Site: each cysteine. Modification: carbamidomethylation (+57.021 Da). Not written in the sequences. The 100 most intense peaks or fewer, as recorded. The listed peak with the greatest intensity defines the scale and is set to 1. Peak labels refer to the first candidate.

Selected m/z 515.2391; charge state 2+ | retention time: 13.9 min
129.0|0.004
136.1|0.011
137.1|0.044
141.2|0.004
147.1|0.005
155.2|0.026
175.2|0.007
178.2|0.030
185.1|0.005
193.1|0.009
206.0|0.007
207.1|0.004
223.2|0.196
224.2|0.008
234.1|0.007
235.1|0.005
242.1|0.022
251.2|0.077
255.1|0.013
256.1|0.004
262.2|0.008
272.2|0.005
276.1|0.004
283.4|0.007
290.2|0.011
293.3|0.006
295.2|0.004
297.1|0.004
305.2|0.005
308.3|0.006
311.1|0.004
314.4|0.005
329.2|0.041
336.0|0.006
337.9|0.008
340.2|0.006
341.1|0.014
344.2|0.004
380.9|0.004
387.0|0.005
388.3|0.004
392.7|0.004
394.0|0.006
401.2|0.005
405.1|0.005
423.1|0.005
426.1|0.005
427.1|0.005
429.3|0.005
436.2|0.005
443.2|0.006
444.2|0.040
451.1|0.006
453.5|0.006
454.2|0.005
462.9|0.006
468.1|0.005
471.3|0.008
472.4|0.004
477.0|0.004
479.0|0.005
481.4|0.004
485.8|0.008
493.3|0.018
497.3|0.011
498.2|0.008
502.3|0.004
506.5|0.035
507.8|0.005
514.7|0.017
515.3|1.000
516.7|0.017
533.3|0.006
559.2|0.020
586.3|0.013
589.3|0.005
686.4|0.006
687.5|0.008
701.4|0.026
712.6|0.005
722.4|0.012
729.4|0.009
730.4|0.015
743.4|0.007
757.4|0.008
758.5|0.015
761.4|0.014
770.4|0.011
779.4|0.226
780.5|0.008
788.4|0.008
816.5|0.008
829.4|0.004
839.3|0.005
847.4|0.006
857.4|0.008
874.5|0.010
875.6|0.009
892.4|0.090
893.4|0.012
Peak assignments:
m/z 136.1: immonium Y
m/z 137.1: y1-18
m/z 155.2: y1
m/z 223.2: a2
m/z 242.1: y2
m/z 251.2: b2
m/z 290.2: b3-18
m/z 308.3: b3
m/z 329.2: y3
m/z 444.2: y4
m/z 471.3: b4
m/z 506.5: p-18^2+
m/z 559.2: y5
m/z 586.3: b5
m/z 701.4: b6
m/z 722.4: y6
m/z 761.4: y7-18
m/z 770.4: b7-18
m/z 779.4: y7
m/z 780.5: y7 isotope
m/z 788.4: b7
m/z 857.4: b8-18
m/z 892.4: y8
m/z 893.4: y8 isotope
Leading candidate: HIGYDDSSK[Label:13C(6)15N(2)] - near certain, 99%
Elemental formula: C37[13C]6H64N10[15N]2O17 | Precursor mass error: -1.7 ppm | Matched intensity: 39% | Bond coverage: 8 of 8 | Organism: Homo sapiens | Neutral mass: 1028.464 Da

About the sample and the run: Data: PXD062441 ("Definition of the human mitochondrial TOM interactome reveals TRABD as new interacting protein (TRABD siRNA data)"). The sample under study is from Homo sapiens. Sample conditions: strain: HEK293 Flp-In T-REx; material: whole cell lysate; medium: SILAC DMEM high glucose with 10% dialyzed FBS; time: 72 h after siRNA transfection; silac mix: TRABD siRNA versus non-targeting siRNA. The digestion used trypsin. Data were collected with HCD fragmentation on Orbitrap Ascend. MS2 resolution: low (0.5 m/z tolerance).